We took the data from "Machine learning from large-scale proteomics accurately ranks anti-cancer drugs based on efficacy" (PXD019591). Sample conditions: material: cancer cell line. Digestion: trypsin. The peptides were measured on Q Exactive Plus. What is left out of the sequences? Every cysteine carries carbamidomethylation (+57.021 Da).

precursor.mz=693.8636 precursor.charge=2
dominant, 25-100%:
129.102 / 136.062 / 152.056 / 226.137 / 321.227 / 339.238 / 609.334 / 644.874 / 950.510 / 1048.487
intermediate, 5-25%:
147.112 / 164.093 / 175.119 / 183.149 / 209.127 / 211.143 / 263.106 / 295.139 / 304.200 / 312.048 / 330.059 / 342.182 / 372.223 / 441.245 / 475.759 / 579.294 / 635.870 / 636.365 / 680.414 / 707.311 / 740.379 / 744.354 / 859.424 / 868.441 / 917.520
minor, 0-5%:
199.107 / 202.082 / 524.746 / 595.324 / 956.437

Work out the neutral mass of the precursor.
The m/z less the proton mass (1.00728), all multiplied by 2, is 1385.713 Da.

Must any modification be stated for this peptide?
Yes. On the peptide: phosphorylation on S9.

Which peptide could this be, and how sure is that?
KPIPIMPAS[Phospho]PQK
Confidence: very high
Not ruled out: none close

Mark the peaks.
129.102 y1-H2O | 147.112 y1 | 183.149 int. PI-CO | 209.127 b2-NH3 | 211.143 int. PI | 321.227 b3-H2O | 339.238 b3 | 342.182 int. PIM | 372.223 y3 | 441.245 y4-H3PO4 | 475.759 y9-H3PO4++ | 524.746 y9++ | 609.334 y6-H3PO4 | 644.874 parent-H3PO4++ | 680.414 b6 | 707.311 y6 | 740.379 y7-H3PO4 | 917.520 b9-H3PO4 | 950.510 y9-H3PO4 | 1048.487 y9

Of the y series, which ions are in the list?
y1, y3, y6 and y9.

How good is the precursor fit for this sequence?
From the calculated m/z, 693.8644, an error of -1.1 ppm follows.